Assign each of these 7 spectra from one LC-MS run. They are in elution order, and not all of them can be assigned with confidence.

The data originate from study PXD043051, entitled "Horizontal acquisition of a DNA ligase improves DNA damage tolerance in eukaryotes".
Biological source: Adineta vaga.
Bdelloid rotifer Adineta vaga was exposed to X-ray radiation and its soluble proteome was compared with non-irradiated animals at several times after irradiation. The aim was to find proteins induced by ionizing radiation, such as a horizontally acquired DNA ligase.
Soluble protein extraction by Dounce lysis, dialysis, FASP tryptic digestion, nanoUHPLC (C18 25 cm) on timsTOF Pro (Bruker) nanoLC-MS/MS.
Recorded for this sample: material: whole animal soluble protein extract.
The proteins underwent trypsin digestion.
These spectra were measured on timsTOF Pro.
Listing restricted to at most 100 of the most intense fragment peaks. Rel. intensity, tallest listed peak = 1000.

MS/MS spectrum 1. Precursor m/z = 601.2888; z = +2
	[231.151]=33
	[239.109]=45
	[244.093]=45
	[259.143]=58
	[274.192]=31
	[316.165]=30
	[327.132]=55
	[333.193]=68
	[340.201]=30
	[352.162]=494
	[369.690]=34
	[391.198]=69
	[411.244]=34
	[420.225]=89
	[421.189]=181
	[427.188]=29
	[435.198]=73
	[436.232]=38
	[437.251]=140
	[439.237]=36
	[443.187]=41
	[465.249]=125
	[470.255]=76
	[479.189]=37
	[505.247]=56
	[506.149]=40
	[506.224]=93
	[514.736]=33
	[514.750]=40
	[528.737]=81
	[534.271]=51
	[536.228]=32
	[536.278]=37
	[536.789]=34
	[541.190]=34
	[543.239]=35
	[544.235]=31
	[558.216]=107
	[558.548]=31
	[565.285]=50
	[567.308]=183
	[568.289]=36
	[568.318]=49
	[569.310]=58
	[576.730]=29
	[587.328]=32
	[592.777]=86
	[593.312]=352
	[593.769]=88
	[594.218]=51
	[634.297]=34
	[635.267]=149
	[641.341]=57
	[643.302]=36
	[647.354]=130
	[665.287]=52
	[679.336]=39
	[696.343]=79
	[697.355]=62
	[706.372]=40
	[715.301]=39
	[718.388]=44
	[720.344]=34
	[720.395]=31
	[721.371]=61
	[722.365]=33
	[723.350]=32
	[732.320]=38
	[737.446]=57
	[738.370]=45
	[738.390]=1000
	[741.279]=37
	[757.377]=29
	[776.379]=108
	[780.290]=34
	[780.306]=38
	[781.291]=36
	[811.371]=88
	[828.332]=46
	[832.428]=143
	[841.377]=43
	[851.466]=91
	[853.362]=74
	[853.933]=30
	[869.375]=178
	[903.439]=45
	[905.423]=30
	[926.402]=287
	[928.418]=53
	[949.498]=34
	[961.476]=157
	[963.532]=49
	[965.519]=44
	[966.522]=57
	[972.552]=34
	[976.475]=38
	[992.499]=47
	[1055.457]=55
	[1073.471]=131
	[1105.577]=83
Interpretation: KFDDEPHWK
Probability correct: 99%
Other contenders: none
Mods: none; Theoretical neutral mass: 1200.5564 Da
Explained peaks:
b2-NH3 259.143
y2-NH3 316.165
y2 333.193
b3 391.198
b7++ 435.198
y3 470.255
internal DEPH 479.189
b4 506.224
y4 567.308
precursor-NH3++ 592.777
b5 635.267
y5 696.343
b6-NH3 715.301
b6 732.320
y6 811.371
b7 869.375
y7 926.402
b8 1055.457
y8 1073.471

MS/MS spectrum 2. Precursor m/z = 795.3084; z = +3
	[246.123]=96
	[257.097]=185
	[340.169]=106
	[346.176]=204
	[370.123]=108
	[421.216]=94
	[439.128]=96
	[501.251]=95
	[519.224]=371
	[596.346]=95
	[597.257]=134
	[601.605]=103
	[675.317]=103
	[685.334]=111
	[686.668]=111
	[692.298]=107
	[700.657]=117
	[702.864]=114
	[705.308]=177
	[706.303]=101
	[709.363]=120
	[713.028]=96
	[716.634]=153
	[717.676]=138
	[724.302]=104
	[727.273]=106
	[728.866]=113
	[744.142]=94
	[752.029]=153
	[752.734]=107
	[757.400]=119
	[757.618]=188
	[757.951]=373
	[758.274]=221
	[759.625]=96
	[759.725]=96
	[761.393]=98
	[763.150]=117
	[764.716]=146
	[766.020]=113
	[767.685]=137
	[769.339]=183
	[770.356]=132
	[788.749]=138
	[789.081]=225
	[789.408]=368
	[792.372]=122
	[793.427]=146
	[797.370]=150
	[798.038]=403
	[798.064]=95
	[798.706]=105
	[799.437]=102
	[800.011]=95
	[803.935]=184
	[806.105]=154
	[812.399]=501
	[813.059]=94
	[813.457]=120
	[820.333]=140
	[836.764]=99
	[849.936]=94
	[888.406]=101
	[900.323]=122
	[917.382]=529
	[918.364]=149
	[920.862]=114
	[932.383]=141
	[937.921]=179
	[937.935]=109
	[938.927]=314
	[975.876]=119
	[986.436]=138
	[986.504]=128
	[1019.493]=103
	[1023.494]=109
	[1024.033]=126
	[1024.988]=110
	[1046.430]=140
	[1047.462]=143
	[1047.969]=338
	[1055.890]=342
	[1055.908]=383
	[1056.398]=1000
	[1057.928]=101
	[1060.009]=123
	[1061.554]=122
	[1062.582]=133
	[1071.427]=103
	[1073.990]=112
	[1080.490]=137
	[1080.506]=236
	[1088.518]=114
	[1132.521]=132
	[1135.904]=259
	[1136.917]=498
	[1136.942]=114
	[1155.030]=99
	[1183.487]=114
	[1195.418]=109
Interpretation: IC(cam)YDC(cam)YYYHEPDWPC(cam)DK
Probability correct: 90%
Other contenders: none
Mods: carbamidomethylation on C2, carbamidomethylation on C5 and carbamidomethylation on C15; Theoretical neutral mass: 2382.9020 Da
Explained peaks:
y4 519.224
y5 705.308
y16+++ 757.618
y16+++ 13C 757.951
y6 820.333
y7 917.382
y8 1046.430
y15++ 1055.908
y16++ 1135.904
y9 1183.487

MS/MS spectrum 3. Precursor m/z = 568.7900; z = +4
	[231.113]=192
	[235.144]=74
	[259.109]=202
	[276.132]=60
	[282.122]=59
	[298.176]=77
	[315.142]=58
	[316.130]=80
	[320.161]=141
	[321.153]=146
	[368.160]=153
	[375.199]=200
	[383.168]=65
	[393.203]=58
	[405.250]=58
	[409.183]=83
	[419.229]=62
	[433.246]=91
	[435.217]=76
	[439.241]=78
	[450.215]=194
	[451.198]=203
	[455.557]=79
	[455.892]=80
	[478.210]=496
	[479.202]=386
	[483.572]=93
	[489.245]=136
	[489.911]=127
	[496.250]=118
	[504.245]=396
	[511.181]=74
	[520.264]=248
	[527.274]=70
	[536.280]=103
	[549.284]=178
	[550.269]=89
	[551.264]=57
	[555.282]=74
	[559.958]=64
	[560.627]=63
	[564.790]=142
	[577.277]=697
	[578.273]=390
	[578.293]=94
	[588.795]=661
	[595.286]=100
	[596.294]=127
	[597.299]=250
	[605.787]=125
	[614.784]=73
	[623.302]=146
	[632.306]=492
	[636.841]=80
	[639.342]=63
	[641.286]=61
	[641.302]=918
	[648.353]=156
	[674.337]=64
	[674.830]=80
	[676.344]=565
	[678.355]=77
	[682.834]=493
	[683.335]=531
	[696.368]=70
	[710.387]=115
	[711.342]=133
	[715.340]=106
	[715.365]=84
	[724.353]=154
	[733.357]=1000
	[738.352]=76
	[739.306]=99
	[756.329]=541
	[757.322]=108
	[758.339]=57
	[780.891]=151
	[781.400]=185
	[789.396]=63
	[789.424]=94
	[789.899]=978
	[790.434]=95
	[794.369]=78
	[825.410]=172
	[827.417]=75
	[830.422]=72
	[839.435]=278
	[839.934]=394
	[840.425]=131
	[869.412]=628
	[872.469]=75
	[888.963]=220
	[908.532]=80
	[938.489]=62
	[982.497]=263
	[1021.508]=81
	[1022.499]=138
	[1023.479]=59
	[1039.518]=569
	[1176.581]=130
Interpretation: QFGYVVLTTSHGILDHEEAR
Probability correct: 99%
Other contenders: none
Mods: none; Theoretical neutral mass: 2271.1284 Da
Explained peaks:
b2-NH3 259.109
b2 276.132
internal SHG 282.122
b3-H2O 315.142
b3-NH3 316.130
internal GYV 320.161
y5++ 321.153
internal FGY 368.160
y3 375.199
internal TSHG 383.168
internal GYVV 419.229
y7++ 435.217
y12+++ 455.557
y12+++ 13C 455.892
b4-H2O 478.210
y13+++ 489.245
y4 504.245
internal DHEE 511.181
y9++ 520.264
y15+++ 559.958
b5-H2O 577.277
y10++ 588.795
b5 595.286
y11++ 632.306
y5 641.302
b18+++ 676.344
y12++ 682.834
y12++ 13C 683.335
y19+++ 715.365
y13-H2O++ 724.353
y13++ 733.357
y6-NH3 739.306
y6 756.329
y14-H2O++ 780.891
y14-H2O++ 13C 781.400
b7-H2O 789.424
y14++ 789.899
b7-H2O 13C 790.434
y15-H2O++ 830.422
y15++ 839.435
y15++ 13C 839.934
y7 869.412
y16++ 888.963
y8 982.497
y9-H2O 1021.508
y9-NH3 1022.499
y9 1039.518
y10 1176.581

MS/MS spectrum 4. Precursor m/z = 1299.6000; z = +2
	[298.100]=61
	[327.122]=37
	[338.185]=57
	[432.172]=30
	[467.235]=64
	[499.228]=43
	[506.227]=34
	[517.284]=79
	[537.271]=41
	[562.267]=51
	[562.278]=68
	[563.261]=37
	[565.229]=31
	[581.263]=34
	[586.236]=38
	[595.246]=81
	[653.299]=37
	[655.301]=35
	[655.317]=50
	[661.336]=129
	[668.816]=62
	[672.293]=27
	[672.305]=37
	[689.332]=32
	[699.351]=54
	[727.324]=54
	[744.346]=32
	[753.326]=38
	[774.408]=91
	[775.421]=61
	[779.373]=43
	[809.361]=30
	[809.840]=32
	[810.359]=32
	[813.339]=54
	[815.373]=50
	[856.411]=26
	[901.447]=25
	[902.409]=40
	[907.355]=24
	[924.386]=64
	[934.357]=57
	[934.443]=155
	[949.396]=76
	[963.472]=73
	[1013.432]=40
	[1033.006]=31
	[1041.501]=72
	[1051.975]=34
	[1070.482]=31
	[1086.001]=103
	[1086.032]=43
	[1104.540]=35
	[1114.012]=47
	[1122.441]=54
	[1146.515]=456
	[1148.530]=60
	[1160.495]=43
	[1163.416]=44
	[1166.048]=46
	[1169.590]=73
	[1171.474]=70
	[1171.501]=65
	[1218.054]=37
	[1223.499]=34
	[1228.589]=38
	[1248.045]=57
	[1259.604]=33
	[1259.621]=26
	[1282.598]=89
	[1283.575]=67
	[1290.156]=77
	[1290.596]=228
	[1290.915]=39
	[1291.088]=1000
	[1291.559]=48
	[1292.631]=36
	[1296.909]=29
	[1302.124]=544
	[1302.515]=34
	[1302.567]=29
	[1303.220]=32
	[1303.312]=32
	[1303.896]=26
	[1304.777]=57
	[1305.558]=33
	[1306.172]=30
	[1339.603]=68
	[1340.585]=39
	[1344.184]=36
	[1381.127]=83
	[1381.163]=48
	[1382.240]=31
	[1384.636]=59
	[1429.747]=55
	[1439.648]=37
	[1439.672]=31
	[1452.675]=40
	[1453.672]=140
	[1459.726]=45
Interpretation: QWIDEHDSGATVIPFSANYEYR
Probability correct: 99%
Other contenders: none
Mods: none; Theoretical neutral mass: 2597.1823 Da
Explained peaks:
y2 338.185
b5 672.293
y5 744.346
b6 809.361
b6 13C 810.359
y6 815.373
y7 902.409
b7-NH3 907.355
b7 924.386
y19++ 1086.001
b10-NH3 1122.441
y9 1146.515
b11-NH3 1223.499
y10 1259.604
precursor-H2O++ 1290.596
precursor-NH3++ 1291.088
b12 1339.603
b13 1452.675
y12 1459.726

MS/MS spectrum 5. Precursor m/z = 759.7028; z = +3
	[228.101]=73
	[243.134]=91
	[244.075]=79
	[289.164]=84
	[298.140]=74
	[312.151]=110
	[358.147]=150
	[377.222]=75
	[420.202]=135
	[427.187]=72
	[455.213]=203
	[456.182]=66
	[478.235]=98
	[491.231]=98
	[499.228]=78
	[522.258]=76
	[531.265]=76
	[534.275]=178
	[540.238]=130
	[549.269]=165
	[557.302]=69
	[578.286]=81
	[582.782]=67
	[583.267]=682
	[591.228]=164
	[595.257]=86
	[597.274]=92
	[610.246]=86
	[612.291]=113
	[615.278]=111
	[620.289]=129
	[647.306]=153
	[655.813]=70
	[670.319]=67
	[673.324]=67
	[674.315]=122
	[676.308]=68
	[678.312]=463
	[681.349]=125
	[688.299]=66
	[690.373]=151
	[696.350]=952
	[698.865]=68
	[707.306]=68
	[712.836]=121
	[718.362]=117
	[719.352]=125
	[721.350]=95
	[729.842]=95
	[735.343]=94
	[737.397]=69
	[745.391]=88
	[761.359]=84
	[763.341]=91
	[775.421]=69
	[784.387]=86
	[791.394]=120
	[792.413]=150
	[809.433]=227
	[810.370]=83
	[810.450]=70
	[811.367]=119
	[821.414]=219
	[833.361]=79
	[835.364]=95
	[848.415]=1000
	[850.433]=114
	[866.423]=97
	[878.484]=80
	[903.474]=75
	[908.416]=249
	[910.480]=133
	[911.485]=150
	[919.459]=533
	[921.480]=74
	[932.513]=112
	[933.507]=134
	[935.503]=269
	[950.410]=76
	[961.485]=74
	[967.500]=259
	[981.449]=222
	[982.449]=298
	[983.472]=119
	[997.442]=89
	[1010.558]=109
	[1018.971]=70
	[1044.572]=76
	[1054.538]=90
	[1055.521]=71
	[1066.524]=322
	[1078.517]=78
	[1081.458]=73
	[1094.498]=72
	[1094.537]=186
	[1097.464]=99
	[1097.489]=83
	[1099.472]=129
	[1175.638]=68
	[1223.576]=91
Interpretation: YGYVHVFDIESGTLIYMNR
Probability correct: 50%
Other contenders: YGYVHVFDIESGTLLYMNR - 50%
The I/L forms fit the peaks equally well.
Explained peaks (first sequence):
y2 289.164
y3 420.202
b8++ 491.231
internal HVFD 499.228
y4 583.267
b10++ 612.291
b5 620.289
b11++ 655.813
y5 696.350
b6 719.352
b14++ 791.394
y6-NH3 792.413
y6 809.433
b7-H2O 848.415
b7 866.423
y7 910.480
y7 13C 911.485
y8 967.500
b8 981.449
y9 1054.538
b9 1094.537
b10 1223.576

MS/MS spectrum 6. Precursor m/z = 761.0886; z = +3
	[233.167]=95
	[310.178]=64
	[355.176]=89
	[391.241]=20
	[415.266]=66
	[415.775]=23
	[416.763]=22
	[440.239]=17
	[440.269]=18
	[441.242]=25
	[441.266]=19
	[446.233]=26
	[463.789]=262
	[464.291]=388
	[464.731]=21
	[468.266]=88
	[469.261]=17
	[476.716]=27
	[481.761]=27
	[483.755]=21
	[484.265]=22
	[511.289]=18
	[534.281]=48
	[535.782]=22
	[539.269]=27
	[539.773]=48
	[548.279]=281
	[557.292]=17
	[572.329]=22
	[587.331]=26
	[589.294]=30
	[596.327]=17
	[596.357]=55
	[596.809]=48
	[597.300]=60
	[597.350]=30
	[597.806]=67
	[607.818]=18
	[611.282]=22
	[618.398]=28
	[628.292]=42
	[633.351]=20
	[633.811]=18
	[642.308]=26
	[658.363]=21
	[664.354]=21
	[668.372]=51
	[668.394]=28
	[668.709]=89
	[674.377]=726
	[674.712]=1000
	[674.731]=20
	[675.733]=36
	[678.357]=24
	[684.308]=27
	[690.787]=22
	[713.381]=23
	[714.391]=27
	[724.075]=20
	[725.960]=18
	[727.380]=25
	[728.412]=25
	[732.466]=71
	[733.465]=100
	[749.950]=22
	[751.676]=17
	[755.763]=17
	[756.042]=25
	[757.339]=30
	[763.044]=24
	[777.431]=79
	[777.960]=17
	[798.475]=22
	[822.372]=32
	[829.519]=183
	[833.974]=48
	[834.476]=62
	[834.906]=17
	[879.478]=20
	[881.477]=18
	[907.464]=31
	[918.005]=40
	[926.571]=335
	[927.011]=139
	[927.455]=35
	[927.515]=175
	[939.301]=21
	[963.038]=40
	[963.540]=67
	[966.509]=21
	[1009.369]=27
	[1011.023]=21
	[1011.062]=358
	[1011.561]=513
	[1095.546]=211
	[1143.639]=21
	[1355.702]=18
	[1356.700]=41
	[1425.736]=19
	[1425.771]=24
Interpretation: LFPAWIKPADSEPPPLLVYK
Probability correct: 90%
Other contenders: none
Mods: none; Theoretical neutral mass: 2280.2558 Da
Explained peaks:
a2 233.167
y2 310.178
internal PAW 355.176
y7++ 415.266
y8++ 463.789
internal PAWIK 596.357
y18+++ 674.377
y18+++ 13C 674.712
b12++ 678.357
y13++ 713.381
b6 728.412
y6 732.466
y14++ 777.431
y7 829.519
y15++ 833.974
y15++ 13C 834.476
y16-H2O++ 918.005
y8 926.571
y16++ 927.011
y16++ 13C 927.515
y18++ 1011.062
y18++ 13C 1011.561
b12 1355.702
y13 1425.771

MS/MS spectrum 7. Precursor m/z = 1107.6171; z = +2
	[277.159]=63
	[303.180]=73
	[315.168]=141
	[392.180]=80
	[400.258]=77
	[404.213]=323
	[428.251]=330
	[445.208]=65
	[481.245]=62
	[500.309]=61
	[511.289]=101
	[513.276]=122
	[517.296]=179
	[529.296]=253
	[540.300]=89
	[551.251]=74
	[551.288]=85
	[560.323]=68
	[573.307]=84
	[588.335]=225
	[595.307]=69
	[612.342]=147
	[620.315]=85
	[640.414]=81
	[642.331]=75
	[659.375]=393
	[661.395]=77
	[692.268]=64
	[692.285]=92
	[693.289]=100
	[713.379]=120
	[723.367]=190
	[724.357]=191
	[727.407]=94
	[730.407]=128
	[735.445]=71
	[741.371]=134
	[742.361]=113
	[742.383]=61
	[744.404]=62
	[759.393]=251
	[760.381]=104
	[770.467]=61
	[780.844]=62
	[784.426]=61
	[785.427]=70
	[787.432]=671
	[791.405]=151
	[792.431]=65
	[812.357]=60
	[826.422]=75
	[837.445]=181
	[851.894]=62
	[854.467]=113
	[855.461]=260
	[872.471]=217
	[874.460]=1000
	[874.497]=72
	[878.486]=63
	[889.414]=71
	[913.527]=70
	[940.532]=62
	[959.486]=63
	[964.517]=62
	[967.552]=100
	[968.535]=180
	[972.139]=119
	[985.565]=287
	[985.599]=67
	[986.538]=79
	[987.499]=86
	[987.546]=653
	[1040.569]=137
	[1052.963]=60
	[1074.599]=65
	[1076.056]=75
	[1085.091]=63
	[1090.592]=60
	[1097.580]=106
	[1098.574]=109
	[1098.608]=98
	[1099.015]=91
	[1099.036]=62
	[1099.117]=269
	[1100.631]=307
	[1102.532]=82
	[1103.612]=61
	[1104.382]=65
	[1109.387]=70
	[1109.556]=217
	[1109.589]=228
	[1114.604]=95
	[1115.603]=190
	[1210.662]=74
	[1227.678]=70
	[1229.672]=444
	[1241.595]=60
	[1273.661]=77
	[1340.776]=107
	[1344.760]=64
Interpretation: QSVITTELIEIISGAAALEQK
Probability correct: 99%
Other contenders: none
Mods: none; Theoretical neutral mass: 2213.2155 Da
Explained peaks:
b3 315.168
a4 400.258
y3 404.213
b4 428.251
b5-H2O 511.289
y4 517.296
b5 529.296
y5 588.335
b6-H2O 612.342
y6 659.375
y7-NH3 713.379
y7 730.407
b7-H2O 741.371
b7-NH3 742.361
b7 759.393
y15-NH3++ 784.426
y8 787.432
b8-H2O 854.467
b8-NH3 855.461
b8 872.471
y9 874.460
b9-H2O 967.552
b9-NH3 968.535
b9 985.565
y10 987.546
b10-NH3 1097.580
b10-NH3 13C 1098.574
precursor-H2O++ 1098.608
precursor-NH3++ 1099.117
y11 1100.631
b10 1114.604
b11-NH3 1210.662
b11 1227.678
y12 1229.672
b12 1340.776